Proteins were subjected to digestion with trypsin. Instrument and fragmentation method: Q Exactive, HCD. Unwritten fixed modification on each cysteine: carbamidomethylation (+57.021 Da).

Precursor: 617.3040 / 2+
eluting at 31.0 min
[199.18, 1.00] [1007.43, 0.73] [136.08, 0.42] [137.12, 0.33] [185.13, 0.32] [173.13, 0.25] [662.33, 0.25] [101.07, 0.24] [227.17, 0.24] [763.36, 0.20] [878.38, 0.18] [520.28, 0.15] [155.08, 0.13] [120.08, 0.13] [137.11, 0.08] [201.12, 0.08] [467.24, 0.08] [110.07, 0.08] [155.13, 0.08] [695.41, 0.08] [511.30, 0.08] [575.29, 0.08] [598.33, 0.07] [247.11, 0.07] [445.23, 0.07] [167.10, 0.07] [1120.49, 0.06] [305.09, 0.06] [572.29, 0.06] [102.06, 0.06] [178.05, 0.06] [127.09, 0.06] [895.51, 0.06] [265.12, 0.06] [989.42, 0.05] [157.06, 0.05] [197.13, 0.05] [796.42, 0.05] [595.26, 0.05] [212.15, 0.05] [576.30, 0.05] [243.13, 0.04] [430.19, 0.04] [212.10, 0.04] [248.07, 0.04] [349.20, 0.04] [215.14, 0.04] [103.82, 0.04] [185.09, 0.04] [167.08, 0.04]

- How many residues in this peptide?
  The peptide is 10 residues long.

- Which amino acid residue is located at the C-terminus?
  R, arginine.

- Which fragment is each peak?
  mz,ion
185.13,y1 +R[Label:13C(6)15N(4)]
520.28,y4 +YTA
763.36,y6 +NE
878.38,y7 +D
1007.43,y8 +E
227.17,b2 +LI
989.42,y8-H2O
199.18,a2
215.14,int IE-CO
243.13,int IE
247.11,int YT-H2O
265.12,int YT
102.06,imm E
136.08,imm Y

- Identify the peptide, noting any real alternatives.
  {"LIEDNEYTAR[Label:13C(6)15N(4)]": "99%"}